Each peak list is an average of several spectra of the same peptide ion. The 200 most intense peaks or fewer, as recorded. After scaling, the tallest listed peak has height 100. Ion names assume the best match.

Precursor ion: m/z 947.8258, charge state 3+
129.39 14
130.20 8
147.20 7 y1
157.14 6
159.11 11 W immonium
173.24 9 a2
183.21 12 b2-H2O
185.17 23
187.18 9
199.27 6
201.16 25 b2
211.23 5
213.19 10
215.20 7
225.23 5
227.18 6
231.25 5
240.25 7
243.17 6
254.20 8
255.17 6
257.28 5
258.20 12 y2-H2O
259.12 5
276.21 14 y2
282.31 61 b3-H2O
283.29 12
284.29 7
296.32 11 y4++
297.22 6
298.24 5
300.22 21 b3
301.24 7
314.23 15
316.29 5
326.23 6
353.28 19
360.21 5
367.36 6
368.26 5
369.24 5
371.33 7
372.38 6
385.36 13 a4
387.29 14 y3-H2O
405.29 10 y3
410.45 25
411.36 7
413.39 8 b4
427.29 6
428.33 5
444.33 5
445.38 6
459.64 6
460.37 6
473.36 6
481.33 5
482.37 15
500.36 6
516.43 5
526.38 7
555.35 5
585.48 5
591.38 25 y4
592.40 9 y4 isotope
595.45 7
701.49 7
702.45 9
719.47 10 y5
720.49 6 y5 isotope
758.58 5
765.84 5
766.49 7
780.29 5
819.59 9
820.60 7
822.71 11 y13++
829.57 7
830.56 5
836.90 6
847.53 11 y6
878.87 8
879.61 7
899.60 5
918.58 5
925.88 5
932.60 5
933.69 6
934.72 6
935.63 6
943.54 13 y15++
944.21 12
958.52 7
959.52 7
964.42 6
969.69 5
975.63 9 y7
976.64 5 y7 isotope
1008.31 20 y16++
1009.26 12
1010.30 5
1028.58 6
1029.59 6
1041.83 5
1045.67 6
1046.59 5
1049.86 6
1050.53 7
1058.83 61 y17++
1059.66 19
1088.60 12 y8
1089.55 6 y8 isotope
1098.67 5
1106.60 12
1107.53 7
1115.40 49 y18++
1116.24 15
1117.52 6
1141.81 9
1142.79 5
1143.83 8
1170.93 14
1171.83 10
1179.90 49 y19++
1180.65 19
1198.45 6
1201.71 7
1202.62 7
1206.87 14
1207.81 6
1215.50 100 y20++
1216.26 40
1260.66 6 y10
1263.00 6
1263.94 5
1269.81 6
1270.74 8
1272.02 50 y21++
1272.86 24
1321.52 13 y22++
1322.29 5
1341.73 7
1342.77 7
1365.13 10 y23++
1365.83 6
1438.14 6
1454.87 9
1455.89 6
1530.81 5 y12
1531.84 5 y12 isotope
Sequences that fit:
* LSVIAEITEELINRGDIQQQWEEK (prob. 99%)
Chemical formula: C124H201N33O43 | Monoisotopic mass: 2840.4556 Da | Bond coverage: 20 of 23

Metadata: Sample origin: Zea mays. Fragmentation was done with HCD. Low-resolution MS/MS; allow 0.5 m/z on fragment masses.